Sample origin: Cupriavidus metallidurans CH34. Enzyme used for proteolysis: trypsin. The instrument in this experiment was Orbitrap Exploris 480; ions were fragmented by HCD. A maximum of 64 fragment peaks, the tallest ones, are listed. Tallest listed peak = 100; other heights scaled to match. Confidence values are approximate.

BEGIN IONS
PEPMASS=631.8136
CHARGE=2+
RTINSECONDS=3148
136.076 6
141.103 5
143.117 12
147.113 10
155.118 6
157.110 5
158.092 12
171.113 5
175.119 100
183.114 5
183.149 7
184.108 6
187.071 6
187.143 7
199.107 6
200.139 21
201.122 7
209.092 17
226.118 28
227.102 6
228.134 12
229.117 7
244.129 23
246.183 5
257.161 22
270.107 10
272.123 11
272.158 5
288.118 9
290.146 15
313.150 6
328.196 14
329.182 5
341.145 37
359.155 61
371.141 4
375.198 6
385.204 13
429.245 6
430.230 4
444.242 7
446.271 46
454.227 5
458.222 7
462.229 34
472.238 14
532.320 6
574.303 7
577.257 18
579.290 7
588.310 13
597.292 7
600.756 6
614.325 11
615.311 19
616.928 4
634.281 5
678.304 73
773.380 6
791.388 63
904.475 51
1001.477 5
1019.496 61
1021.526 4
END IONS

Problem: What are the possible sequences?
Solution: DKDLLTDTADR (very strong)

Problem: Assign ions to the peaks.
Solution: 175.119: y1, 290.146: y2, 462.229: y4, 577.257: y5, 678.304: y6, 791.388: y7, 904.475: y8, 1019.496: y9, 574.303: y10(2+), 244.129: b2, 359.155: b3, 472.238: b4, 157.110: y1-18, 158.092: y1-17, 773.380: y7-18, 226.118: b2-18, 227.102: b2-17, 341.145: b3-18, 454.227: b4-18, 444.242: a4, 187.071: internal AD, 201.122: internal DL-28, 229.117: internal DL, 270.107: internal DTA-18, 288.118: internal DTA

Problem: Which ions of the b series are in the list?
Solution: b2, b3 and b4.